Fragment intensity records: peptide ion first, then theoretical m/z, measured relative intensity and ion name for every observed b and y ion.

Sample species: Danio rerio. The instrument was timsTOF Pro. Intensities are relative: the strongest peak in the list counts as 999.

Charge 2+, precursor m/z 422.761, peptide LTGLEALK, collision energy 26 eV
	260.197   230 (y2)
	272.160   115 (b3)
	331.234   291 (y3)
	385.245   109 (b4)
	460.277   430 (y4)
	573.361   357 (y5)
	630.382   999 (y6)
	731.430   212 (y7)

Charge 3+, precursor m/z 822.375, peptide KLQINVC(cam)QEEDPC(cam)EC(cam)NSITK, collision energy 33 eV
	248.160   611 (y2)
	281.663   106 (y5 2+)
	348.724   764 (b6 2+)
	361.245   106 (y3)
	370.245   635 (b3)
	428.739   858 (b7 2+)
	448.277   494 (y4)
	483.329   411 (b4)
	492.768   517 (b8 2+)
	554.742   776 (y9 2+)
	557.290   505 (b9 2+)
	562.320   411 (y5)
	597.372   870 (b5)
	612.255   400 (y10 2+)
	621.811   564 (b10 2+)
	676.776   400 (y11 2+)
	679.324   928 (b11 2+)
	696.440   999 (b6)
	722.350   599 (y6)
	727.851   306 (b12 2+)
	741.298   611 (y12 2+)
	805.327   341 (y13 2+)
	807.866   494 (b13 2+)
	851.393   400 (y7)
	856.471   329 (b7)
	872.387   353 (b14 2+)
	885.342   317 (y14 2+)
	952.403   670 (b15 2+)
	984.530   400 (b8)
	991.898   599 (y16 2+)
	1009.424   881 (b16 2+)
	1011.423   517 (y8)
	1048.440   106 (y17 2+)
	1052.940   576 (b17 2+)
	1108.476   235 (y9)
	1109.482   153 (b18 2+)
	1113.572   435 (b9)
	1160.006   282 (b19 2+)
	1223.503   964 (y10)
	1242.615   118 (b10)
	1357.642   235 (b11)

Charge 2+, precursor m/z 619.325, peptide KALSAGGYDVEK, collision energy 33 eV
	276.155   382 (y2)
	313.223   710 (b3)
	375.224   560 (y3)
	400.255   400 (b4)
	471.293   164 (b5)
	490.251   385 (y4)
	528.314   239 (b6)
	585.336   125 (b7)
	653.314   27 (y5)
	710.336   155 (y6)
	748.399   149 (b8)
	767.357   999 (y7)
	838.394   260 (y8)
	863.426   418 (b9)
	925.426   498 (y9)
	962.494   271 (b10)
	1038.510   194 (y10)
	1091.537   83 (b11)
	1109.547   224 (y11)

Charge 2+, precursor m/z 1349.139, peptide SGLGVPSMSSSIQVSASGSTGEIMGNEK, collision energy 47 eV
	258.145   500 (b3)
	276.155   500 (y2)
	315.166   512 (b4)
	390.198   833 (y3)
	414.235   999 (b5)
	447.220   512 (y4)
	511.287   192 (b6)
	578.260   743 (y5)
	598.320   423 (b7)
	691.344   307 (y6)
	729.360   154 (b8)
	816.392   743 (b9)
	820.387   487 (y7)
	877.408   307 (y8)
	903.424   384 (b10)
	978.456   461 (y9)
	990.456   320 (b11)
	1065.488   551 (y10)
	1103.540   628 (b12)
	1122.510   487 (y11)
	1209.542   461 (y12)
	1280.579   166 (y13)
	1330.667   243 (b14)
	1367.611   256 (y14)
	1417.699   577 (b15)
	1575.768   256 (b17)
	1594.738   128 (y16)

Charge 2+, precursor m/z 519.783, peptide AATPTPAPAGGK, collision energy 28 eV
	244.129   735 (b3)
	261.156   353 (y3)
	332.193   500 (y4)
	429.246   558 (y5)
	500.283   478 (y6)
	597.336   999 (y7)
	610.320   81 (b7)
	698.383   330 (y8)
	795.436   397 (y9)
	835.431   140 (b10)
	896.484   140 (y10)
	967.521   147 (y11)